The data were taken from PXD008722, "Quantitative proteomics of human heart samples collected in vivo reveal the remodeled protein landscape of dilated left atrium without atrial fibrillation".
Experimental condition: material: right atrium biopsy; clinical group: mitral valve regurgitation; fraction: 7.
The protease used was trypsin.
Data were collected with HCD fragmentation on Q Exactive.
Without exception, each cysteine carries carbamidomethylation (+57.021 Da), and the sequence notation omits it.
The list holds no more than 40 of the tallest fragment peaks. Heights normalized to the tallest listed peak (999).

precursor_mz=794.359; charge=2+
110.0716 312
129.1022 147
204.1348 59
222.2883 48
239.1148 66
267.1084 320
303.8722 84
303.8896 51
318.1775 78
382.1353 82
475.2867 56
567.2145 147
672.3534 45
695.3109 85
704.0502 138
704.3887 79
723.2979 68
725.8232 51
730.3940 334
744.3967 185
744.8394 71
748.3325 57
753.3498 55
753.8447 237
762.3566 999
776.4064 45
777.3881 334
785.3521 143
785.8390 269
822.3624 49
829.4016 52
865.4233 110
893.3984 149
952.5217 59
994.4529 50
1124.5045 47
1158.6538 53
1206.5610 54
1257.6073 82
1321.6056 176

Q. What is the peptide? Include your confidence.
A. HEDANKAVEEM[Oxidation]NGK (very high, 99%)

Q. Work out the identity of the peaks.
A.
ion	m/z
y2	204.13
y3	318.18
y6	723.30
y7	822.36
y8	893.40
y11	1206.56
y12	1321.61
y13^2	725.82
b2	267.11
b3	382.14
b5	567.21
b6	695.31
b8	865.42
b9	994.45
y1-H2O	129.10
y8-CH4SO	829.40
y12-CH4SO	1257.61
b7-H2O	748.33
a2	239.11
precursor-CH4SO^2	762.36
precursor-H2O^2	785.35
precursor-NH3^2	785.84
H immonium	110.07

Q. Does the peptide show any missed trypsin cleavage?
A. 1 missed: after K6.

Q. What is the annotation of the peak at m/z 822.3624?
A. m/z 822.3624, ion y7, the last 7 residues (VEEMNGK), charge 1+.